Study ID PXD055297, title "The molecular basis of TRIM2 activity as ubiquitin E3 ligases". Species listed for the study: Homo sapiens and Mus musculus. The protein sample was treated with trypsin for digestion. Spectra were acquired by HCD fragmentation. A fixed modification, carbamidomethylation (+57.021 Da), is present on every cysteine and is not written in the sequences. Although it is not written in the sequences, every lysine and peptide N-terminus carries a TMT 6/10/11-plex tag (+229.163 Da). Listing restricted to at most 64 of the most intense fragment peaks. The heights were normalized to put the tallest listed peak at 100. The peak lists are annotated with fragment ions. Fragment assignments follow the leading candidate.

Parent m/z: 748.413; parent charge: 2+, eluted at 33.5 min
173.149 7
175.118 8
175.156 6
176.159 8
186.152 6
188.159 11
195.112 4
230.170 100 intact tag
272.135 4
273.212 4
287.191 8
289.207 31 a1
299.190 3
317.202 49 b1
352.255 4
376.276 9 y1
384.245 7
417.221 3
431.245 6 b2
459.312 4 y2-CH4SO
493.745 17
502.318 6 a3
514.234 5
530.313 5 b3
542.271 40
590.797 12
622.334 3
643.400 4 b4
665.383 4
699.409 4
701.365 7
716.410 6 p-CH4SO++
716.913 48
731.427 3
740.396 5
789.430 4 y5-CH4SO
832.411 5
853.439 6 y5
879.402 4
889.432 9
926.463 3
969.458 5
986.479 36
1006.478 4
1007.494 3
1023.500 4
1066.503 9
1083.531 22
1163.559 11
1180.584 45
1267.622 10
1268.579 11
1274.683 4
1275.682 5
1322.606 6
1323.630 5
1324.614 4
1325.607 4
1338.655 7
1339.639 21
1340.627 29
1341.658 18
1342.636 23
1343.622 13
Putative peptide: SNVLSNEM(ox)K
Match confidence: probable, 90%
Other contenders: none in contention
Calculated monoisotopic mass: 1494.8118 Da | Share of listed intensity explained: 29% | Organism: Mus musculus | Precursor neutral mass: 1494.811 Da | Order not shown by the fragments: S5-M8